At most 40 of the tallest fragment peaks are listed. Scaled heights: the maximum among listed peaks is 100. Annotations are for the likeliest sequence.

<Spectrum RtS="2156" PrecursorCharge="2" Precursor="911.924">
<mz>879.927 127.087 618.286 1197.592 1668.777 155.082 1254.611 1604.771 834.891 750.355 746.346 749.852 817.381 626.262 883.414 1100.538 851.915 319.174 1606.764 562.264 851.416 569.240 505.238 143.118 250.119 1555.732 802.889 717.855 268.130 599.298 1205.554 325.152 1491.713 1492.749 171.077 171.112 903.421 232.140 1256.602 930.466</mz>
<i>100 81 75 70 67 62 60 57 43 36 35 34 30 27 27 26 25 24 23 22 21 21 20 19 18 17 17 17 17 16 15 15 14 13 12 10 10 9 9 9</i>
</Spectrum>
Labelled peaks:
232.140 → y2
319.174 → y3
505.238 → y5
618.286 → y6
746.346 → y8
817.381 → y9
930.466 → y10
1100.538 → y12
1197.592 → y13
599.298 → y13²⁺
1254.611 → y14
749.852 → y16²⁺
1555.732 → y17
1668.777 → y18
834.891 → y18²⁺
883.414 → y19²⁺
155.082 → b2
268.130 → b3
325.152 → b4
569.240 → b6
626.262 → b7
717.855 → y16-CH4SO²⁺
1604.771 → y18-CH4SO
802.889 → y18-CH4SO²⁺
851.416 → y19-CH4SO²⁺
250.119 → b3-H2O
562.264 → b7-CH4SO
127.087 → a2
879.927 → precursor-CH4SO²⁺
903.421 → precursor-NH3²⁺
143.118 → internal GL-CO
171.077 → internal P(+15.99)G
171.112 → internal GL
750.355 → y16²⁺+i
851.915 → y19-CH4SO²⁺+i
Possible sequences: {"GPP(+15.99)GPM(+15.99)GPP(+15.99)GLAGAP(+15.99)GESGR": "55%", "GPP(+15.99)GP(+15.99)MGPP(+15.99)GLAGAP(+15.99)GESGR": "20%"}
The site of the modification is ambiguous.
Neutral mass: 1821.833 Da

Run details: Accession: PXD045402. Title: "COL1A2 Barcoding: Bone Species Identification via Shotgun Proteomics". Sample conditions: material: bone; organism: Xiphias gladius (swordfish); extract: EDTA-decalcified, heat-gelatinized collagen, trypsin digest. Protease used: trypsin. Fragment spectra were generated by HCD and measured on Q Exactive.